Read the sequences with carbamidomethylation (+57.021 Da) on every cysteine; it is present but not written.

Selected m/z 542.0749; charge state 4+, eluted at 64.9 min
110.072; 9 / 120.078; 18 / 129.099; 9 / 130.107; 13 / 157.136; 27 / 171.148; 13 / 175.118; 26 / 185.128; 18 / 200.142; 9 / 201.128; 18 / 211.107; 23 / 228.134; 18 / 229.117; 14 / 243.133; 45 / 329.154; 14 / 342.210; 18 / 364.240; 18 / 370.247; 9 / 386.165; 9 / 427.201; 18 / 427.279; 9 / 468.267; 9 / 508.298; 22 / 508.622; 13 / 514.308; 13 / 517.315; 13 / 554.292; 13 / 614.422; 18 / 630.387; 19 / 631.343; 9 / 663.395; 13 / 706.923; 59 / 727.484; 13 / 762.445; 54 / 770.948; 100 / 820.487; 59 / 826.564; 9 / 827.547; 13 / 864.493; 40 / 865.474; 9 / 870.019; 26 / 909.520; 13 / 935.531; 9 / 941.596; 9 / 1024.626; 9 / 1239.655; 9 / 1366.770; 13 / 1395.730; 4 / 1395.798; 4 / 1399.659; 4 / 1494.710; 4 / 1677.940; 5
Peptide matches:
- ALLEVVQSGGKNIELAVIRR | probable
PTMs: none
Molecular formula: C95H169N29O28
Mass error: +0.6 ppm
Matched intensity: 57%
What each peak is:
157.136 → a2
175.118 → y1
185.128 → b2
211.107 → EV-H2O internal
228.134 → VQ internal
229.117 → EV internal
243.133 → LE internal
427.279 → y3-NH3
514.308 → y14^3
614.422 → y5
663.395 → y12^2
706.923 → y13^2
727.484 → y6
762.445 → y14-NH3^2
770.948 → y14^2
820.487 → y15^2
870.019 → y16^2
909.520 → b18-NH3^2
1395.798 → y13-NH3

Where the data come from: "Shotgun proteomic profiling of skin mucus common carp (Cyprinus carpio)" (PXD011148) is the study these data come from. The sample was taken from Cyprinus carpio. Recorded for this sample: material: skin mucus; treatment: non-exposed control; group: non-exposed control. Digestion: trypsin. Analysis was carried out on TripleTOF 5600.